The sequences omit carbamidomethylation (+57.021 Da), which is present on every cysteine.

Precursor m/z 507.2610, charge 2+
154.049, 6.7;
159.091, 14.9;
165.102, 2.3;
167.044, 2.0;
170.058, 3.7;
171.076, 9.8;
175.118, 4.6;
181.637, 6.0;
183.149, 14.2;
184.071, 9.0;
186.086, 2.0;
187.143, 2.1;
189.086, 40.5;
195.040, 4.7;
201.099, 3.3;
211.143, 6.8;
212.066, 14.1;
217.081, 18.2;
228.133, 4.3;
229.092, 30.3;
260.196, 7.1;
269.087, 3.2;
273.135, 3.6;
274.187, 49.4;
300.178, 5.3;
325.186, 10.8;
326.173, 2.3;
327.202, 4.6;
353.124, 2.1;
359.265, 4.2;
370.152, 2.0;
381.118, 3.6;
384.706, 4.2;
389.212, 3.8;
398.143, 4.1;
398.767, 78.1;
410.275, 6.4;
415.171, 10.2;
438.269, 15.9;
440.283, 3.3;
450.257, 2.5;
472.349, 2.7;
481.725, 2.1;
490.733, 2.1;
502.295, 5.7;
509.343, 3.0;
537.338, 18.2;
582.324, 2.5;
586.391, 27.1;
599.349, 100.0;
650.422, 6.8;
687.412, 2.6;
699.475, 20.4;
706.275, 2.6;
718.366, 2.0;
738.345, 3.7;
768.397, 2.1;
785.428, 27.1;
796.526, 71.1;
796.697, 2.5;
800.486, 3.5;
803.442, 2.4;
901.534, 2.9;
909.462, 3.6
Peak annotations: 159.091 (W immonium) | 175.118 (y1) | 201.099 (a2) | 212.066 (b2-17) | 229.092 (b2) | 274.187 (y2) | 300.178 (y5^2+) | 384.706 (y6-17^2+) | 389.212 (y3) | 398.143 (b3-17) | 415.171 (b3) | 502.295 (y4) | 582.324 (y5-17) | 599.349 (y5) | 768.397 (y6-17) | 785.428 (y6)
Leading candidate: NNWPLDVR (prob. 99%)
Modified residues: none; Elemental formula: C45H68N14O13; Intensity explained: 38%; Backbone bonds with an ion: 6 of 7; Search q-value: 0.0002; Taxon: Saccharomyces cerevisiae; Neutral mass: 1012.507 Da; Order not fixed by the main ion series: none

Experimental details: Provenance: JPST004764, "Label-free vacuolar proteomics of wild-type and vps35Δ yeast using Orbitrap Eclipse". Taxonomy: Saccharomyces cerevisiae. The study asks which proteins, especially retromer cargoes, accumulate in the vacuole when the retromer subunit Vps35 is missing. Vacuoles were isolated from wild-type and vps35 deletion budding yeast grown to stationary phase and compared by label-free proteomics. Experimental condition: strain: BY4741; material: isolated vacuoles; genotype: vps35 deletion; time: stationary phase. Digestion of the proteins employed trypsin. The spectra come from Orbitrap Eclipse, and fragmentation was by HCD.